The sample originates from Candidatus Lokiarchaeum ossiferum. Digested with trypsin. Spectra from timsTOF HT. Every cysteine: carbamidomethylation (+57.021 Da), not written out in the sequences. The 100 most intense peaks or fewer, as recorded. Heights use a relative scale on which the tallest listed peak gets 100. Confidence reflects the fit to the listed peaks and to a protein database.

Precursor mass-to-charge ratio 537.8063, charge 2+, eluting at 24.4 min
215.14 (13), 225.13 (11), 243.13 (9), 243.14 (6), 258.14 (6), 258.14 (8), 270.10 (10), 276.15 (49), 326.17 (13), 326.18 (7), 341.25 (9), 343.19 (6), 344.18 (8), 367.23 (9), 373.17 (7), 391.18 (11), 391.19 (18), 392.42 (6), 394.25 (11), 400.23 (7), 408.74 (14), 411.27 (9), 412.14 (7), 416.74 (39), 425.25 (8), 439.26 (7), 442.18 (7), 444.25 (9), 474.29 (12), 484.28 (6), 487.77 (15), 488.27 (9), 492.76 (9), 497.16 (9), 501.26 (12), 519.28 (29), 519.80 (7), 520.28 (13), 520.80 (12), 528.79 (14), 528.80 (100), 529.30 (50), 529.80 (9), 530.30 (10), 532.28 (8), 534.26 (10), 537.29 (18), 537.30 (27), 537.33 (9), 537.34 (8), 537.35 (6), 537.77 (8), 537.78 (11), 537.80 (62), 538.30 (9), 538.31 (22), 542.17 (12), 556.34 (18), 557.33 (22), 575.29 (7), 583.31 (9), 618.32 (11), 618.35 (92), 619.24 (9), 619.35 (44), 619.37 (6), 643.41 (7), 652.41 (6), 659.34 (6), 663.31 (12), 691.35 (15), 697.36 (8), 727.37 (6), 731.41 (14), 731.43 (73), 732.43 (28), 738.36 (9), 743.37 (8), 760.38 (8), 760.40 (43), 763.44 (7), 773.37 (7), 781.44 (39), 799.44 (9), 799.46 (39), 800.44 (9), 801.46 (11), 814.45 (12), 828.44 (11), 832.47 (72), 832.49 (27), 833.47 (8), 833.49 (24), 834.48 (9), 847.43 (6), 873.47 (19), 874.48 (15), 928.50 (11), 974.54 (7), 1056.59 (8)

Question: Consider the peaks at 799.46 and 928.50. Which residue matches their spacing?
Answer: The gap is 129.04, which matches glutamate (E), residue mass 129.04.

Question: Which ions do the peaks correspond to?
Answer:
276.15 y2 +EK
391.19 y3 +D
519.28 y4 +K
618.35 y5 +V
731.43 y6 +I
832.47 y7 +T
416.74 y7++
243.13 b2 +EL
344.18 b3 +T
556.34 b5 +IV
799.46 b7 +KD
400.23 b7++
928.50 b8 +E
258.14 y2-H2O
373.17 y3-H2O
501.26 y4-H2O
814.45 y7-H2O
225.13 b2-H2O
326.17 b3-H2O
439.26 b4-H2O
781.44 b7-H2O
215.14 a2
528.80 prec-H2O++
537.80 prec++
341.25 IVK internal
520.28 y4 isotope
529.30 prec-H2O++ isotope
529.80 prec-H2O++ 2nd isotope
538.30 prec++ isotope
538.31 prec++ isotope
619.35 y5 isotope
732.43 y6 isotope
833.47 y7 isotope

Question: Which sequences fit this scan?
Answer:
1) ELTIVKDEK, very high, 99%

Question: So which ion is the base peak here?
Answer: What appears at m/z 528.80 is prec-H2O++, namely the whole peptide after loss of water.

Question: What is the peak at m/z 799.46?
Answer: The signal at m/z 799.46 is annotated b7: the first 7 residues (ELTIVKD), charge 1+.

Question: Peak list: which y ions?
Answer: y2, y3, y4, y5, y6 and y7.